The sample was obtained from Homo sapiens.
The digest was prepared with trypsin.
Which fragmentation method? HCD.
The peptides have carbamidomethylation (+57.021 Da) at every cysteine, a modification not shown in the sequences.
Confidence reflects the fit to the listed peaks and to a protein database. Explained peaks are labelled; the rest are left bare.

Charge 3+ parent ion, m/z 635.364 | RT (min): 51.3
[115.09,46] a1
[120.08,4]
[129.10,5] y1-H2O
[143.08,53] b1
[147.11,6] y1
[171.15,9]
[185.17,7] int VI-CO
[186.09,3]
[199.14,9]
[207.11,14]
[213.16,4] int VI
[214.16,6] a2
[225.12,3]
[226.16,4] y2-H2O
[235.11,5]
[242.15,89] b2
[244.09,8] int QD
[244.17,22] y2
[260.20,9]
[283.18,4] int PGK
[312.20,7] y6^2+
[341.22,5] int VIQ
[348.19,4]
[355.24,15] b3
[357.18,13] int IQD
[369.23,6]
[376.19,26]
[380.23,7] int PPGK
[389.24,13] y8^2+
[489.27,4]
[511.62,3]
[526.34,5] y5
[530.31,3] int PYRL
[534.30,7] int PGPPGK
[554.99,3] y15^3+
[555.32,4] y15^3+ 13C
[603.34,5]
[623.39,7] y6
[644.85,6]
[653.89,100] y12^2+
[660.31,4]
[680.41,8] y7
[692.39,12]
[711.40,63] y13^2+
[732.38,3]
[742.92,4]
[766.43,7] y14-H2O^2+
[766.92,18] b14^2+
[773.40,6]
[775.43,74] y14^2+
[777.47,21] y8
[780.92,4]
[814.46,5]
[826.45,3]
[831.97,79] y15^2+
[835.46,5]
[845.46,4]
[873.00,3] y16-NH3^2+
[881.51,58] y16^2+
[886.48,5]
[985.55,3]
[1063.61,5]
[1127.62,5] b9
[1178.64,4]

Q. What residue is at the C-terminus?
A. Lysine (K).

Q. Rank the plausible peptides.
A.
1) [+43.0058]-VVIQDPYRLPGPPGKPK	very high, 99%